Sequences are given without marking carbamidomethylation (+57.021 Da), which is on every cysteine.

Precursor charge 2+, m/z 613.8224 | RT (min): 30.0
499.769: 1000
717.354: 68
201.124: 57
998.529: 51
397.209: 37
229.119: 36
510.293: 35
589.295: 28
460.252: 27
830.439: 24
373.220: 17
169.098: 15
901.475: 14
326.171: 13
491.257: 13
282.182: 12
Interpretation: DLPAIQESPTR (99%)
Elemental formula: C52H87N15O19
Precursor mass error: -0.0 ppm
Matched intensity: 100%
Fragment matches:
PA internal 169.098
a2 201.124
b2 229.119
LPA internal 282.182
b3 326.171
y3 373.220
b4 397.209
y4 460.252
y9-NH3++ 491.257
y9++ 499.769
b5 510.293
y5 589.295
y6 717.354
y7 830.439
y8 901.475
y9 998.529

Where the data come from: Experimental condition: run type: standard. The data were collected using HCD fragmentation. Material: synthetic peptides.